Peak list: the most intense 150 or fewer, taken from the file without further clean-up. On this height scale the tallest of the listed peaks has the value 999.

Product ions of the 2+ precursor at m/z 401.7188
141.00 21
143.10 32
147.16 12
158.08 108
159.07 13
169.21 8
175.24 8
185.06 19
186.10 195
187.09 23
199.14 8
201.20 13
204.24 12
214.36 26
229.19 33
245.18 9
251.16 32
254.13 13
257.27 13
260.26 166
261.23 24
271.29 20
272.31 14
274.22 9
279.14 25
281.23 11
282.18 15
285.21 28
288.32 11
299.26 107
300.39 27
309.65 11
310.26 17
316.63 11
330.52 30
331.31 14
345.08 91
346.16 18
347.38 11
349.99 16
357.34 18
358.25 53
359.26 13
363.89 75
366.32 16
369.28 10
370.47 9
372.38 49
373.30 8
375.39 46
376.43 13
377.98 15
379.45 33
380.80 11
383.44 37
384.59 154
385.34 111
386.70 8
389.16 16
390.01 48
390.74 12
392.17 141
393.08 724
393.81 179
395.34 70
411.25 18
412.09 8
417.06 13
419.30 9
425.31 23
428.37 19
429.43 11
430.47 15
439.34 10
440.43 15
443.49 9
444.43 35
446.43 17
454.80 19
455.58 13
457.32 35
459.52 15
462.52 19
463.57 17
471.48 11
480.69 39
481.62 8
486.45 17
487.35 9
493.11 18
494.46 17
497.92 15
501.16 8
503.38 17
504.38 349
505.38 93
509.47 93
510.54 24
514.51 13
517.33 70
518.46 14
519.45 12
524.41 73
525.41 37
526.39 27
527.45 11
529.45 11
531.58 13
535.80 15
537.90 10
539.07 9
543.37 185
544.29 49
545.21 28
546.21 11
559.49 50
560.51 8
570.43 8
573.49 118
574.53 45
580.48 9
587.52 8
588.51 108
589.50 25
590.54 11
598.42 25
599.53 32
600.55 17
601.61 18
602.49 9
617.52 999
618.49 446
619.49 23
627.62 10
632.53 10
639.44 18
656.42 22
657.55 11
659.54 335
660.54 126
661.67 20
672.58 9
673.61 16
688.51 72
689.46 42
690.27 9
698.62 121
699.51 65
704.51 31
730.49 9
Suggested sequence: NALEDIK (prob. 99%)
Modifications: none | Molecular formula: C34H59N9O13 | Theoretical neutral mass: 801.4232 Da | Mass error: -0.2 ppm | Explained intensity: 50% | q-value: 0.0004
Peak identities: 617.52: y5; 393.08: parent-H2O++; 618.49: y5 isotope; 504.38: y4; 186.10: b2; 543.37: b5; 260.26: y2; 158.08: a2; 299.26: b3; 505.38: y4 isotope; 345.08: y6++; 688.51: y6; 358.25: y3-NH3; 544.29: b5 isotope; 375.39: y3; 689.46: y6 isotope; 599.53: y5-H2O; 656.42: b6; 271.29: a3; 376.43: y3 isotope; 359.26: y3-NH3 isotope; 657.55: b6 isotope

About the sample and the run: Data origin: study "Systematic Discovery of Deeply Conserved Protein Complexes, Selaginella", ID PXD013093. Source organism: Selaginella moellendorffii. Experimental condition: run type: fraction series; material: green tissue; extract: native protein extract, size exclusion chromatography; fraction: SEC fraction 05. Digest: trypsin. Analysis was carried out on Orbitrap Fusion Lumos. The fragment scans are low resolution (about ±0.5 m/z).